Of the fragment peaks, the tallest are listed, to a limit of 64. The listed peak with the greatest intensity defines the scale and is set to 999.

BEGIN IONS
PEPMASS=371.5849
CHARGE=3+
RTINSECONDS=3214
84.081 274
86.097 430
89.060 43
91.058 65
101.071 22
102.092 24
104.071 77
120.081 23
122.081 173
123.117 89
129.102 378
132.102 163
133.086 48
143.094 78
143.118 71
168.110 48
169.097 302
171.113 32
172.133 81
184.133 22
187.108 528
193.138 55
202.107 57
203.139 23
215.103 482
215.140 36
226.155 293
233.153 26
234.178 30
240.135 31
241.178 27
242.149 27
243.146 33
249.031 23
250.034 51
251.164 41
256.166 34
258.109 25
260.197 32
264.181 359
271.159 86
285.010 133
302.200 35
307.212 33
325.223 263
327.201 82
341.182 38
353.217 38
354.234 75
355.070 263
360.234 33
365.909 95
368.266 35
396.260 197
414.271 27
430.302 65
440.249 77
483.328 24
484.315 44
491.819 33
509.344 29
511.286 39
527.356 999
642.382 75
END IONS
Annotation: 84.08 [immonium K-17], 86.10 [immonium L/I], 101.07 [immonium Q], 132.10 [y1], 240.14 [b2-18], 260.20 [y2], 353.22 [b3-18], 365.91 [precursor-17^3+], 483.33 [y4-18], 484.32 [b4]
Leading candidate: KELLKQIKL
Certainty: 90%
Modified residues: none
Elemental formula: C52H97N13O13
Explained intensity: 15%
From protein: Eukaryotic translation initiation factor 4 gamma 2 (EIF4G2, P78344)
Species: Homo sapiens
Precursor neutral mass: 1111.733 Da
Residues the ladder does not order: K1-L4, K5-I7

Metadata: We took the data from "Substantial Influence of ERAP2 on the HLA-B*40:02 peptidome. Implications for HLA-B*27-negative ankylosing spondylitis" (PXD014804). The origin of the sample is Homo sapiens. Sample conditions: strain: HMy2.C1R transfected with HLA-B*40:02; material: B lymphoblastoid cells; extract: HLA class I-bound peptides (W6/32 immunoaffinity, acid elution). Keep in mind that nobody digested this sample with a protease before measuring it. The instrument in this experiment was Q Exactive; ions were fragmented by HCD.